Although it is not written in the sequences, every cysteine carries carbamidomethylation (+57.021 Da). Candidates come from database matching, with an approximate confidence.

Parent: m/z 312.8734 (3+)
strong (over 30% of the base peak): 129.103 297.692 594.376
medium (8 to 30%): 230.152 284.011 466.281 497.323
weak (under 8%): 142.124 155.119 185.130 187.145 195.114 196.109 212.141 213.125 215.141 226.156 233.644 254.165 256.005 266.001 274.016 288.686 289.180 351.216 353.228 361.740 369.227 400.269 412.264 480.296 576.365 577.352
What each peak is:
y3 +RPK 400.269
y4 +P 497.323
y5 +P 594.376
y5++ 297.692
y6++ +K 361.740
y7++ +T 412.264
b2 +IT 215.141
y1-H2O 129.103
y2-H2O 226.156
y4-NH3 480.296
y5-NH3 577.352
y5-NH3++ 289.180
y6-NH3++ 353.228
a2 187.145
internal PP 195.114
internal TK-H2O 212.141
internal TK 230.152
internal PR 254.165
internal PPR 351.216
Best match: ITKPPRPK
Confidence: near certain, 99%
PTMs: none
Formula: C43H77N13O10
Theoretical neutral mass: 935.5916 Da
Precursor mass error: +7.2 ppm
Matched intensity: 84%
Protein: Beta-defensin 127 (DEFB127, Q9H1M4)
Order not shown by the fragments: R6-K8

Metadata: The sample under study is from Homo sapiens. Digested with trypsin. Tandem mass spectra were obtained by HCD.